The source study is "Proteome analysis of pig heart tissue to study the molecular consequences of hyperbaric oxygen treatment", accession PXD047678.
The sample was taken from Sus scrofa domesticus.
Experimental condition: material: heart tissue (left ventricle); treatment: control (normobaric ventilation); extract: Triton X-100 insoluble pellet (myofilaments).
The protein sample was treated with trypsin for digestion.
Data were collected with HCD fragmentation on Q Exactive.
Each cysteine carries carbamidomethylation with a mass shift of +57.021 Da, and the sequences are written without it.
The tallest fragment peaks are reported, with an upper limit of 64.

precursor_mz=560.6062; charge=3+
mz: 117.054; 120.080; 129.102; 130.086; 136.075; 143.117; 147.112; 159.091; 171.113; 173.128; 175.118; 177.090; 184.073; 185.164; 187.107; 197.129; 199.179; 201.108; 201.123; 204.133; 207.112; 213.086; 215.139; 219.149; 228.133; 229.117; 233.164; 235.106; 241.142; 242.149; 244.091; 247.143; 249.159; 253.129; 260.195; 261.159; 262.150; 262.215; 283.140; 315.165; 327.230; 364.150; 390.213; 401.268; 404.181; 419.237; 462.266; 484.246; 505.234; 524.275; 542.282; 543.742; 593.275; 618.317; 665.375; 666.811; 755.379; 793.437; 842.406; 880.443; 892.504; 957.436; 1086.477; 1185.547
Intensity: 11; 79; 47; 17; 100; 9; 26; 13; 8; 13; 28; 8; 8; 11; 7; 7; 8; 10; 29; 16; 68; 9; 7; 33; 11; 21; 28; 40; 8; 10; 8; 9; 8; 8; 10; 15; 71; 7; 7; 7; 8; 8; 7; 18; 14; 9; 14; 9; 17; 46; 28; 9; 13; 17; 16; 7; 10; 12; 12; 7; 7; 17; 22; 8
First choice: AYIFVEDSHIQDSR, 0.99
Formula: C74H110N20O25; Calculated monoisotopic mass: 1678.7951 Da; Precursor mass error: +1.0 ppm; Explained intensity: 57%; Backbone bonds with an ion: 11 of 13; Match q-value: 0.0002; Order taken from the database: A1-Y2, Q11-D12
Peak assignments:
  136.075 imm. Y
  120.080 imm. F
  262.150 y2
  207.112 a2
  235.106 b2
  219.149 int. FV-CO
  201.123 int. VE-CO
  175.118 y1
  233.164 int. IF-CO
  1086.477 y9
  229.117 int. VE
  505.234 y4
  618.317 y5
  957.436 y8
  261.159 int. IF
  593.275 y10++
  842.406 y7
  242.149 int. IQ
  755.379 y6
  543.742 y9++
  247.143 int. FV
  244.091 int. QD
  1185.547 y10
  666.811 y11++